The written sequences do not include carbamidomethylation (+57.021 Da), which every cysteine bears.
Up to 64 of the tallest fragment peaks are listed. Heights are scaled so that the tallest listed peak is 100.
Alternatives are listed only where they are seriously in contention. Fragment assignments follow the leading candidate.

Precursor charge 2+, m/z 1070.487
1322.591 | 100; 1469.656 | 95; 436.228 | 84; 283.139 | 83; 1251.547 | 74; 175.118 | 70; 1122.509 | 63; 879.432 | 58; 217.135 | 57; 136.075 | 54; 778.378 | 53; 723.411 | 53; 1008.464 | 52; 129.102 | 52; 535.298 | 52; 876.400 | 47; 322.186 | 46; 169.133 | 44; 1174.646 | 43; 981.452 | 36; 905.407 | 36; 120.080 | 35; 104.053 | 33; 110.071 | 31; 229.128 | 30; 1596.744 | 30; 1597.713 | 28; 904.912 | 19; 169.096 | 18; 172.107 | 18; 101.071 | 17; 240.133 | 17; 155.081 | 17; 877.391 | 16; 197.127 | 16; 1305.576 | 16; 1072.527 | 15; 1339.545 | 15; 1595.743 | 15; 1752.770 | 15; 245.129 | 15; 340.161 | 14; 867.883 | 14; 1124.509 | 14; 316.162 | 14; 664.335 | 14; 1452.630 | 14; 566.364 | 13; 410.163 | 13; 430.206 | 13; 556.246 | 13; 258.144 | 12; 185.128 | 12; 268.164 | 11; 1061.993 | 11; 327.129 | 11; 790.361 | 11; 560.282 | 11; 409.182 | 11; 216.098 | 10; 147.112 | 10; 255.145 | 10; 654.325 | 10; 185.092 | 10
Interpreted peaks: 175.118 y(1) +R, 322.186 y(2) +F, 436.228 y(3) +N, 535.298 y(4) +V, 664.335 y(5) +E, 778.378 y(6) +N, 879.432 y(7) +T, 1008.464 y(8) +E, 1122.509 y(9) +N, 1251.547 y(10) +E, 1322.591 y(11) +A, 1469.656 y(12) +F, 1597.713 y(13) +Q, 876.400 y(15)²⁺ +PG, 904.912 y(16)²⁺ +G, 245.129 b(2) +ML, 1305.576 y(11)-NH3, 1452.630 y(12)-NH3, 790.361 y(13)-H2O²⁺, 867.883 y(15)-NH3²⁺, 217.135 a(2), 155.081 int. GP, 216.098 int. TN, 240.133 int. LSG-H2O, 258.144 int. LSG, 283.139 int. PGQ, 340.161 int. GPGQ, 430.206 int. PGQF, 101.071 Imm-Q, 104.053 Imm-M, 120.080 Imm-F, 905.407 y(16)²⁺+i
Peptide: MLSGPGQFAENETNEVNFR
Match confidence: almost certain, 99%
Runners-up: nothing close
Mods: none | Chemical formula: C91H138N26O32S | Theoretical neutral mass: 2138.9691 Da | Explained intensity: 65% | Protein match: Elongin-C (ELOC, Q15369) | Precursor neutral mass: 2138.959 Da

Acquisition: The biological material was derived from Homo sapiens. The sample: run type: fraction series; strain: HCCLM3; material: cells; health: hepatocellular carcinoma; method: Q Exactive, data-dependent LC-MS/MS. Frag. method: HCD.